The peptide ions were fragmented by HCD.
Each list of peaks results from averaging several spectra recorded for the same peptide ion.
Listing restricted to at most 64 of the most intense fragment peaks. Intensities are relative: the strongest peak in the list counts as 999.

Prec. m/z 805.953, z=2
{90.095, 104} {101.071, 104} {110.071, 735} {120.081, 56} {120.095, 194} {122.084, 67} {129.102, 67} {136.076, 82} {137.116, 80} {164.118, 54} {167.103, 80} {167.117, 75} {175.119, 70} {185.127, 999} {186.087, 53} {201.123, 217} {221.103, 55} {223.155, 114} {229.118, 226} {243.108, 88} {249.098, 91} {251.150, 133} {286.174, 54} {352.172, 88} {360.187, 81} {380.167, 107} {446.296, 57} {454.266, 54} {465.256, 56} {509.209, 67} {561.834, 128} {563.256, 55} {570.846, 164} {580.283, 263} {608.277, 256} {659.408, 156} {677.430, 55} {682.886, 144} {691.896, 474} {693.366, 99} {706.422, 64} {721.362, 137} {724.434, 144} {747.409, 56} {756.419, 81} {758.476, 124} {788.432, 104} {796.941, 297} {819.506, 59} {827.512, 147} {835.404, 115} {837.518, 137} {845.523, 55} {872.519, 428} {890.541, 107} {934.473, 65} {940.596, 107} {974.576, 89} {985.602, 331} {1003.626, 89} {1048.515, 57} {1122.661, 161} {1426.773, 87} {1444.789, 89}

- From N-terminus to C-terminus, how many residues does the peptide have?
  Length: 14 residues.

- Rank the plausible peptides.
  VEGGQHLNVNVLR(+10.01)R(+10.01)
ID confidence: 99%
Runners-up: n/a

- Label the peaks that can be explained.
  m/z 101.071: immonium Q
m/z 110.071: immonium H
m/z 167.117: y1-H2O+
m/z 185.127: y1+
m/z 186.087: internal GQ
m/z 201.123: a2+
m/z 223.155: internal HL-CO
m/z 229.118: b2+
m/z 243.108: internal GGQ
m/z 251.150: internal HL
m/z 380.167: internal GGQH
m/z 570.846: y9++
m/z 580.283: a6+
m/z 608.277: b6+
m/z 677.430: y5+
m/z 691.896: y12++
m/z 693.366: a7+
m/z 721.362: b7+
m/z 747.409: y13-H2O++
m/z 756.419: y13++
m/z 796.941: precursor-H2O++
m/z 835.404: b8+
m/z 890.541: y7+
m/z 934.473: b9+
m/z 1003.626: y8+
m/z 1048.515: b10+
m/z 1426.773: b13+

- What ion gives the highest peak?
  m/z 185.127 is identified as y1+, representing the last residue (R), charge 1+.